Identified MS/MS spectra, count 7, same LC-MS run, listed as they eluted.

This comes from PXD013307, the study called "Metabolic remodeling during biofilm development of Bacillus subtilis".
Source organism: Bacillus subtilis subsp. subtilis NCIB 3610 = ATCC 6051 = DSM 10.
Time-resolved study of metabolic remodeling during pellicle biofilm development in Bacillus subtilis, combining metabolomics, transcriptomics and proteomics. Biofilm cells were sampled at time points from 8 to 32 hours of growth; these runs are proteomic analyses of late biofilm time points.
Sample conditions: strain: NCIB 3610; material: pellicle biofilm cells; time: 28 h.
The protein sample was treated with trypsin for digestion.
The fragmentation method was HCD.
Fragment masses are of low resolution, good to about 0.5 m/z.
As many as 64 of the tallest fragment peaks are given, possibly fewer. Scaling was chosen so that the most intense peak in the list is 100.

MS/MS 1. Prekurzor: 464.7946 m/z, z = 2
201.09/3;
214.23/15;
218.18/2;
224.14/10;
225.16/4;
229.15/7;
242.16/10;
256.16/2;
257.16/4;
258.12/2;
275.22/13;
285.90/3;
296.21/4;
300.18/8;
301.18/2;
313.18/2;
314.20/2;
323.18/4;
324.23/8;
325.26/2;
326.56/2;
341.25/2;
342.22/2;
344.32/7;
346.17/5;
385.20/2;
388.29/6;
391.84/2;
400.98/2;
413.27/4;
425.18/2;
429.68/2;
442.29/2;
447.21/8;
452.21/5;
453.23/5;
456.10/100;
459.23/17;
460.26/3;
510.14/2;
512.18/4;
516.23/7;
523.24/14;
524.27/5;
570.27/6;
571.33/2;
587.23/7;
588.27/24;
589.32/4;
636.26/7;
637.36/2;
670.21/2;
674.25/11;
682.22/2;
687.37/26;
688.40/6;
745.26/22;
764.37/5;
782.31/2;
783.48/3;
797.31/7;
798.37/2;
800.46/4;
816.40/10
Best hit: QLVEALKK
Assignment confidence: 99%
Other possibilities: n/a
Formula: C42H77N11O12
Calculated mass: 927.5753 Da
Precursor error: -0.7 ppm
Matched intensity: 63%
Protein: Protein GrpE (grpE, P15874)
Annotated peaks:
201.09/3 none;
214.23/15 a2;
218.18/2 none;
224.14/10 b2-H2O;
225.16/4 none;
229.15/7 none;
242.16/10 b2;
256.16/2 none;
257.16/4 y2-H2O;
258.12/2 none;
275.22/13 y2;
285.90/3 none;
296.21/4 none;
300.18/8 none;
301.18/2 none;
313.18/2 none;
314.20/2 none;
323.18/4 b3-H2O;
324.23/8 b3-NH3;
325.26/2 none;
326.56/2 none;
341.25/2 b3;
342.22/2 none;
344.32/7 none;
346.17/5 none;
385.20/2 none;
388.29/6 y3;
391.84/2 none;
400.98/2 none;
413.27/4 none;
425.18/2 none;
429.68/2 none;
442.29/2 none;
447.21/8 none;
452.21/5 b4-H2O;
453.23/5 none;
456.10/100 precursor-H2O^2;
459.23/17 y4;
460.26/3 y4 iso1;
510.14/2 none;
512.18/4 none;
516.23/7 none;
523.24/14 b5-H2O;
524.27/5 none;
570.27/6 y5-H2O;
571.33/2 none;
587.23/7 none;
588.27/24 y5;
589.32/4 y5 iso1;
636.26/7 b6-H2O;
637.36/2 none;
670.21/2 none;
674.25/11 none;
682.22/2 none;
687.37/26 y6;
688.40/6 y6 iso1;
745.26/22 none;
764.37/5 b7-H2O;
782.31/2 none;
783.48/3 y7-NH3;
797.31/7 none;
798.37/2 none;
800.46/4 y7;
816.40/10 none

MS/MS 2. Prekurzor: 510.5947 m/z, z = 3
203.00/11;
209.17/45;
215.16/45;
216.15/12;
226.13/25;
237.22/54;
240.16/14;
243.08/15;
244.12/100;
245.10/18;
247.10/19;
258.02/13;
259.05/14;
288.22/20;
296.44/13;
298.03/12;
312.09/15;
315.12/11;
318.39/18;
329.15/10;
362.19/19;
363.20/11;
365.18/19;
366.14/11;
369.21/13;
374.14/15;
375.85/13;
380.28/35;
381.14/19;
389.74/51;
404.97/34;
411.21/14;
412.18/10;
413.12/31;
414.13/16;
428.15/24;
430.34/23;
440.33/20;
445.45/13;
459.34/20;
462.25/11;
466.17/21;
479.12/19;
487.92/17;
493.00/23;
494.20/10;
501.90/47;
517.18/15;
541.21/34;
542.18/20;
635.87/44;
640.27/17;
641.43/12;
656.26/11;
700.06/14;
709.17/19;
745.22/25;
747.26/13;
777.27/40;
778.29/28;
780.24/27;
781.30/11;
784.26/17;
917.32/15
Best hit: IEQEIHSQVGAYR
Assignment confidence: 90%
Other possibilities: n/a
Formula: C66H104N20O22
Calculated mass: 1528.7634 Da
Precursor error: -0.7 ppm
Matched intensity: 11%
Protein: Chromosome partition protein Smc (smc, P51834)
Annotated peaks:
203.00/11 none;
209.17/45 none;
215.16/45 a2;
216.15/12 none;
226.13/25 none;
237.22/54 none;
240.16/14 none;
243.08/15 b2;
244.12/100 none;
245.10/18 none;
247.10/19 none;
258.02/13 none;
259.05/14 none;
288.22/20 none;
296.44/13 none;
298.03/12 none;
312.09/15 none;
315.12/11 none;
318.39/18 none;
329.15/10 none;
362.19/19 none;
363.20/11 none;
365.18/19 none;
366.14/11 none;
369.21/13 none;
374.14/15 none;
375.85/13 b6^2;
380.28/35 none;
381.14/19 none;
389.74/51 none;
404.97/34 none;
411.21/14 none;
412.18/10 none;
413.12/31 none;
414.13/16 none;
428.15/24 none;
430.34/23 none;
440.33/20 none;
445.45/13 none;
459.34/20 y8^2;
462.25/11 none;
466.17/21 y4;
479.12/19 none;
487.92/17 none;
493.00/23 none;
494.20/10 none;
501.90/47 none;
517.18/15 none;
541.21/34 none;
542.18/20 none;
635.87/44 none;
640.27/17 none;
641.43/12 none;
656.26/11 none;
700.06/14 none;
709.17/19 y12^2;
745.22/25 none;
747.26/13 none;
777.27/40 none;
778.29/28 none;
780.24/27 none;
781.30/11 none;
784.26/17 none;
917.32/15 y8

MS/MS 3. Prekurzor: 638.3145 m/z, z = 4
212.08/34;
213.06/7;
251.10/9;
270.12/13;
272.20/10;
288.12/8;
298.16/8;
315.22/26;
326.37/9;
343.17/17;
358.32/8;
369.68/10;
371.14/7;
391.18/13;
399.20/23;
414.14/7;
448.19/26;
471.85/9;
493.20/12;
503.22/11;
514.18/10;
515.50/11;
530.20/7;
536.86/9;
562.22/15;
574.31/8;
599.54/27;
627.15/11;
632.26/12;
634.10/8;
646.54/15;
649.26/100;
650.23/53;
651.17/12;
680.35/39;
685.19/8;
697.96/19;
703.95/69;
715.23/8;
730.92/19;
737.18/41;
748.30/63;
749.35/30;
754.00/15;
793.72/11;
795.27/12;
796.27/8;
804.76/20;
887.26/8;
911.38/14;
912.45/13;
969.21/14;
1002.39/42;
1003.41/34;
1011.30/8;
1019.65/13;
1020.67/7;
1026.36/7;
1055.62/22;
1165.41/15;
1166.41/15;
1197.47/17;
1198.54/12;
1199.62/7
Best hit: ATGLVATSEITHATPASFGSHDHSR
Assignment confidence: 99%
Other possibilities: n/a
Formula: C108H168N34O38
Calculated mass: 2549.2259 Da
Precursor error: +1.2 ppm
Matched intensity: 43%
Protein: Alkaline phosphatase 3 (phoB, P19405)
Annotated peaks:
212.08/34 b3-H2O;
213.06/7 none;
251.10/9 none;
270.12/13 none;
272.20/10 none;
288.12/8 none;
298.16/8 none;
315.22/26 a4;
326.37/9 y5^2;
343.17/17 b4;
358.32/8 none;
369.68/10 y6^2;
371.14/7 none;
391.18/13 none;
399.20/23 y3;
414.14/7 a5;
448.19/26 none;
471.85/9 y8^2;
493.20/12 none;
503.22/11 y14^3;
514.18/10 y4;
515.50/11 y9^2;
530.20/7 none;
536.86/9 y15^3;
562.22/15 none;
574.31/8 y16^3;
599.54/27 y11^2;
627.15/11 b13^2;
632.26/12 none;
634.10/8 none;
646.54/15 y18^3;
649.26/100 none;
650.23/53 none;
651.17/12 none;
680.35/39 y19^3;
685.19/8 y13^2;
697.96/19 none;
703.95/69 y20^3;
715.23/8 none;
730.92/19 none;
737.18/41 y21^3;
748.30/63 none;
749.35/30 none;
754.00/15 y14^2;
793.72/11 none;
795.27/12 y7;
796.27/8 none;
804.76/20 b17^2 or y15^2;
887.26/8 none;
911.38/14 none;
912.45/13 none;
969.21/14 y18^2;
1002.39/42 none;
1003.41/34 none;
1011.30/8 none;
1019.65/13 y19^2;
1020.67/7 none;
1026.36/7 b11-H2O;
1055.62/22 none;
1165.41/15 none;
1166.41/15 none;
1197.47/17 y11;
1198.54/12 y11 iso1;
1199.62/7 none

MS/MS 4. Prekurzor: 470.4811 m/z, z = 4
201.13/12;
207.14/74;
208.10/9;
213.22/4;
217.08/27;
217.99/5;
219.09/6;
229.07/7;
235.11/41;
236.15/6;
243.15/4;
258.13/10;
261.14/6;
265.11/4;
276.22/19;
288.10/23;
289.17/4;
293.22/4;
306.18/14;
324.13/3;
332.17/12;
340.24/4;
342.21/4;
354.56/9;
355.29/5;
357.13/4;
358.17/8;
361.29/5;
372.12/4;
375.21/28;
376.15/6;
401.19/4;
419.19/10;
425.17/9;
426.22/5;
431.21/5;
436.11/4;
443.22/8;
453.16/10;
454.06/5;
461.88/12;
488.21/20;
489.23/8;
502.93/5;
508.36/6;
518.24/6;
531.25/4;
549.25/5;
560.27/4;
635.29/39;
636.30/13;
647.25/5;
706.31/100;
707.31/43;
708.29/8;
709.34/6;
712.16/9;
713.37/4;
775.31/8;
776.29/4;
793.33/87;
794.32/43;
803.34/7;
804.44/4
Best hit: EDITKYEYEPWHLR
Assignment confidence: 90%
Other possibilities: n/a
Formula: C87H123N21O26
Calculated mass: 1877.8948 Da
Precursor error: +0.3 ppm
Matched intensity: 10%
Protein: Putative carboxypeptidase YodJ (yodJ, O34866)
Annotated peaks:
201.13/12 none;
207.14/74 none;
208.10/9 none;
213.22/4 none;
217.08/27 a2;
217.99/5 none;
219.09/6 none;
229.07/7 none;
235.11/41 none;
236.15/6 none;
243.15/4 none;
258.13/10 none;
261.14/6 none;
265.11/4 none;
276.22/19 none;
288.10/23 y2;
289.17/4 none;
293.22/4 none;
306.18/14 y4^2;
324.13/3 none;
332.17/12 none;
340.24/4 none;
342.21/4 none;
354.56/9 none;
355.29/5 none;
357.13/4 none;
358.17/8 b3;
361.29/5 none;
372.12/4 none;
375.21/28 none;
376.15/6 none;
401.19/4 none;
419.19/10 y6^2;
425.17/9 y3;
426.22/5 none;
431.21/5 none;
436.11/4 none;
443.22/8 none;
453.16/10 none;
454.06/5 none;
461.88/12 none;
488.21/20 none;
489.23/8 none;
502.93/5 none;
508.36/6 none;
518.24/6 none;
531.25/4 none;
549.25/5 none;
560.27/4 none;
635.29/39 none;
636.30/13 none;
647.25/5 none;
706.31/100 none;
707.31/43 none;
708.29/8 none;
709.34/6 none;
712.16/9 none;
713.37/4 none;
775.31/8 none;
776.29/4 none;
793.33/87 none;
794.32/43 none;
803.34/7 none;
804.44/4 none

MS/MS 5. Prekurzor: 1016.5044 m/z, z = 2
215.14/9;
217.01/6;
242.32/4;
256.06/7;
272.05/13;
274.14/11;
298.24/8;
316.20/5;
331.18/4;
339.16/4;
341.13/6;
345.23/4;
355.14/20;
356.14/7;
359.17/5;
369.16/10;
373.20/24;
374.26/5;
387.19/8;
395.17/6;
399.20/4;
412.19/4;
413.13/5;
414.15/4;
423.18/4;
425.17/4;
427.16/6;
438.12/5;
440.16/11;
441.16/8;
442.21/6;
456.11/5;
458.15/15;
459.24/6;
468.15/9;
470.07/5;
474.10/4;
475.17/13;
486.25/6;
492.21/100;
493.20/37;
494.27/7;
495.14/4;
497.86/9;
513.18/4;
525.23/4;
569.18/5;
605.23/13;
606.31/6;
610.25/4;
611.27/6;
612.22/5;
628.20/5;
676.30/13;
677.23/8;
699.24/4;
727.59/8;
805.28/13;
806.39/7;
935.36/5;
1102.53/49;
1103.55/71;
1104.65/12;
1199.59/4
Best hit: VGDTITSAANPAEEALPGYR
Assignment confidence: 90%
Other possibilities: n/a
Formula: C87H138N24O32
Calculated mass: 2030.9909 Da
Precursor error: +1.6 ppm
Matched intensity: 53%
Protein: Elongation factor 4 (lepA, P37949)
Annotated peaks:
215.14/9 none;
217.01/6 none;
242.32/4 none;
256.06/7 none;
272.05/13 b3;
274.14/11 none;
298.24/8 none;
316.20/5 none;
331.18/4 none;
339.16/4 none;
341.13/6 none;
345.23/4 none;
355.14/20 b4-H2O;
356.14/7 b4-H2O iso1;
359.17/5 none;
369.16/10 none;
373.20/24 b4;
374.26/5 b4 iso1;
387.19/8 none;
395.17/6 y3;
399.20/4 none;
412.19/4 none;
413.13/5 none;
414.15/4 none;
423.18/4 none;
425.17/4 none;
427.16/6 none;
438.12/5 none;
440.16/11 none;
441.16/8 none;
442.21/6 none;
456.11/5 none;
458.15/15 a5;
459.24/6 none;
468.15/9 b5-H2O;
470.07/5 none;
474.10/4 y4-H2O;
475.17/13 y4-NH3;
486.25/6 b5;
492.21/100 y4;
493.20/37 y4 iso1;
494.27/7 none;
495.14/4 none;
497.86/9 none;
513.18/4 none;
525.23/4 none;
569.18/5 b6-H2O;
605.23/13 y5;
606.31/6 y5 iso1;
610.25/4 none;
611.27/6 none;
612.22/5 none;
628.20/5 none;
676.30/13 y6;
677.23/8 none;
699.24/4 none;
727.59/8 none;
805.28/13 y7;
806.39/7 y7 iso1;
935.36/5 none;
1102.53/49 y10;
1103.55/71 none;
1104.65/12 none;
1199.59/4 none

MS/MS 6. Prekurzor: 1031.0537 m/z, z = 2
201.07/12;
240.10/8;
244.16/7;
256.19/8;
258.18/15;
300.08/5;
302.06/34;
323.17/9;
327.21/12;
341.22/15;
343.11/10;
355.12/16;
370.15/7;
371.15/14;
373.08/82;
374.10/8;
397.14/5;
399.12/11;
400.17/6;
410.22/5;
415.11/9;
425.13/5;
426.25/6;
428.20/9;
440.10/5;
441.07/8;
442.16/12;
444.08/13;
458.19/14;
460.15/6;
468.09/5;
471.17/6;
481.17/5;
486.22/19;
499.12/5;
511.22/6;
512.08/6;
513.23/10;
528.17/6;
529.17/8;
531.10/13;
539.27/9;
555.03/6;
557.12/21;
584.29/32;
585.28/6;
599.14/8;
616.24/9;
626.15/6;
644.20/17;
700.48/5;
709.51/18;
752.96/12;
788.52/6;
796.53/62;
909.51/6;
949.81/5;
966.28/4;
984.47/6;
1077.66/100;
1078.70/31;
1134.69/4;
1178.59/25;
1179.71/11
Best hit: DGEAIASPAATPALPDIARPK
Assignment confidence: 99%
Other possibilities: n/a
Formula: C90H149N25O30
Calculated mass: 2060.0902 Da
Precursor error: +1.3 ppm
Matched intensity: 67%
Protein: tRNA nuclease WapA (wapA, Q07833)
Annotated peaks:
201.07/12 none;
240.10/8 none;
244.16/7 y2;
256.19/8 none;
258.18/15 none;
300.08/5 none;
302.06/34 b3;
323.17/9 none;
327.21/12 none;
341.22/15 none;
343.11/10 none;
355.12/16 b4-H2O;
370.15/7 none;
371.15/14 none;
373.08/82 b4;
374.10/8 b4 iso1;
397.14/5 none;
399.12/11 none;
400.17/6 none;
410.22/5 none;
415.11/9 none;
425.13/5 none;
426.25/6 none;
428.20/9 none;
440.10/5 none;
441.07/8 none;
442.16/12 none;
444.08/13 none;
458.19/14 a5;
460.15/6 none;
468.09/5 b5-H2O;
471.17/6 y4;
481.17/5 none;
486.22/19 b5;
499.12/5 none;
511.22/6 none;
512.08/6 none;
513.23/10 none;
528.17/6 none;
529.17/8 a6;
531.10/13 none;
539.27/9 b6-H2O or y10^2;
555.03/6 none;
557.12/21 b6;
584.29/32 y5;
585.28/6 y5 iso1;
599.14/8 none;
616.24/9 a7;
626.15/6 b7-H2O;
644.20/17 b7;
700.48/5 none;
709.51/18 y14^2;
752.96/12 y15^2;
788.52/6 y16^2;
796.53/62 y7;
909.51/6 y8;
949.81/5 none;
966.28/4 b11-H2O;
984.47/6 b11;
1077.66/100 y10;
1078.70/31 y10 iso1;
1134.69/4 b13-H2O;
1178.59/25 y11;
1179.71/11 y11 iso1

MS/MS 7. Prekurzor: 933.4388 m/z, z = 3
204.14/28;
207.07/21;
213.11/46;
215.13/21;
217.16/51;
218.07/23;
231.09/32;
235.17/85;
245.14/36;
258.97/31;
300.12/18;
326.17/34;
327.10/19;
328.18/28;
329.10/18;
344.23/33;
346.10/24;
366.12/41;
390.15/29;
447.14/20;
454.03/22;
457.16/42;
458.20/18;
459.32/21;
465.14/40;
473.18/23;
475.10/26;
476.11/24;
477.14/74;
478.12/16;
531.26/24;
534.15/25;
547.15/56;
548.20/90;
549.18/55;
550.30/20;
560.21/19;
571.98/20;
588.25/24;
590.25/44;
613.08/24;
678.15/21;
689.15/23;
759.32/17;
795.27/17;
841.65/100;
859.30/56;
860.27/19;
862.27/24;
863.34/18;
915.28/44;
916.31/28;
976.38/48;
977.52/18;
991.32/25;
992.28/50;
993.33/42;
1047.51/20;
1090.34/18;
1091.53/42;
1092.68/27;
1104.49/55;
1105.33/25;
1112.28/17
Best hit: SGNPDIM(+15.99)DGVDPHMVIGAGTEVISGEGK
Assignment confidence: 85%
Other possibilities: SGNPDIMDGVDPHM(+15.99)VIGAGTEVISGEGK (5%)
Too few site-determining ions to place the modification firmly.
Formula: C116H188N32O44S2
Calculated mass: 2797.2899 Da
Precursor error: +1.7 ppm
Matched intensity: 25%
Protein: Urease subunit alpha (ureC, P77837)
Annotated peaks, taking the likeliest candidate:
204.14/28 y2;
207.07/21 none;
213.11/46 none;
215.13/21 none;
217.16/51 none;
218.07/23 none;
231.09/32 a3;
235.17/85 none;
245.14/36 none;
258.97/31 b3;
300.12/18 none;
326.17/34 none;
327.10/19 none;
328.18/28 none;
329.10/18 none;
344.23/33 none;
346.10/24 none;
366.12/41 none;
390.15/29 y4;
447.14/20 none;
454.03/22 none;
457.16/42 none;
458.20/18 none;
459.32/21 none;
465.14/40 none;
473.18/23 none;
475.10/26 none;
476.11/24 none;
477.14/74 y5;
478.12/16 y5 iso1;
531.26/24 none;
534.15/25 none;
547.15/56 none;
548.20/90 none;
549.18/55 none;
550.30/20 none;
560.21/19 none;
571.98/20 none;
588.25/24 none;
590.25/44 y6;
613.08/24 none;
678.15/21 none;
689.15/23 none;
759.32/17 none;
795.27/17 none;
841.65/100 y17^2;
859.30/56 none;
860.27/19 none;
862.27/24 none;
863.34/18 none;
915.28/44 none;
916.31/28 none;
976.38/48 y10;
977.52/18 y10 iso1;
991.32/25 none;
992.28/50 none;
993.33/42 none;
1047.51/20 y11;
1090.34/18 none;
1091.53/42 none;
1092.68/27 none;
1104.49/55 y12;
1105.33/25 y12 iso1;
1112.28/17 none